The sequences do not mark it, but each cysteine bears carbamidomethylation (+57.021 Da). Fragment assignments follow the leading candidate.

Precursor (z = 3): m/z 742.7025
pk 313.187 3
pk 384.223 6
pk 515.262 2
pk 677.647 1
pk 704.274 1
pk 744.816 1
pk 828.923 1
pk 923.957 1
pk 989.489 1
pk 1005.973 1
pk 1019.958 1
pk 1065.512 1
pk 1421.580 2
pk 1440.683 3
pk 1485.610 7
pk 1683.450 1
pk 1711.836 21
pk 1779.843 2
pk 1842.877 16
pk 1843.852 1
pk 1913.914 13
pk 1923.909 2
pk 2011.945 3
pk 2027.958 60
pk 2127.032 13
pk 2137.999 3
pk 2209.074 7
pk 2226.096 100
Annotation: y8 at 989.49; y11 at 1440.68; y13 at 1711.84; y14 at 1842.88; y15 at 1913.91; y16 at 2027.96; y17 at 2127.03; b3 at 313.19; b4 at 384.22; b5 at 515.26; y16-NH3++ at 1005.97; parent at 2226.10
Assignment: VVNAMGK(hib)QWHVEHFVCAK [low, 40%]; else anything else [low, 60%]
Precursor neutral mass: 2225.086 Da

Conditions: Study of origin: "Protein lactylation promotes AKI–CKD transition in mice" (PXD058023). Source species: Mus musculus. Recorded for this sample: material: kidney. Proteins were proteolysed with trypsin. Acquired on timsTOF Pro. The peak lists were processed by MaxQuant, which moves fragments of known charge to their 1+ m/z.